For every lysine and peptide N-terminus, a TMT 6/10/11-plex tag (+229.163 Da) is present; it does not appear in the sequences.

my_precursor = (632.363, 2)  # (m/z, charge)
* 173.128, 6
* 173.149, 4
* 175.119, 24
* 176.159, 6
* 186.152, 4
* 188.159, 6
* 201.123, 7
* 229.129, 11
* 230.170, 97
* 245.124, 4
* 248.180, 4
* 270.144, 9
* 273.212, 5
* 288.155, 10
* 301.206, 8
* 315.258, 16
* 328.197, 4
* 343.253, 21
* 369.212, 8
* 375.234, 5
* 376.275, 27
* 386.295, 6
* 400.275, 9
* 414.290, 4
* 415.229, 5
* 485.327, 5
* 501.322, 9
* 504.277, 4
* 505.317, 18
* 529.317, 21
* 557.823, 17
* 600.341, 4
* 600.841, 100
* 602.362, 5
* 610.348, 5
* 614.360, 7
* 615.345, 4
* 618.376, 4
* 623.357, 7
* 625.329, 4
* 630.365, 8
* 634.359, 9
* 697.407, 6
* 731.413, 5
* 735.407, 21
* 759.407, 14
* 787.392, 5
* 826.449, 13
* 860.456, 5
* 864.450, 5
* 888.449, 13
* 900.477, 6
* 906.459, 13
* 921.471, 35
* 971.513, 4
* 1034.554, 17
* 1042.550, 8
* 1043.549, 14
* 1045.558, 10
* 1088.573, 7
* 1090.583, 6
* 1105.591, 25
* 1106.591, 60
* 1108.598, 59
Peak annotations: 376.275 y1, 505.317 y2, 634.359 y3, 735.407 y4, 864.450 y5, 921.471 y6, 343.253 b1, 400.275 b2, 529.317 b3, 630.365 b4, 759.407 b5, 888.449 b6, 315.258 a1, 501.322 a3, 731.413 a5, 860.456 a6, 623.357 precursor-18^2, 230.170 tag ion
Candidates, best first:
1. LGETEEK: confident, 99%
Modifications: only the fixed ones
Calculated mass: 1262.7124 Da
Explained intensity: 38%
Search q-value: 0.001
From protein: Negative elongation factor A (Nelf-A, Q86NP2)
Location: 1204-1210
Organism: Drosophila melanogaster

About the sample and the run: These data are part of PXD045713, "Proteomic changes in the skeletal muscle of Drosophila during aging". organism=Drosophila melanogaster. Experimental condition: run type: fraction series; strain: w1118; material: thorax (skeletal muscle), male; mixed conditions: age 1 week and 8 weeks; fraction: 5. The digest was prepared with trypsin. Peptides were fragmented with HCD and the spectra were recorded on Orbitrap Fusion.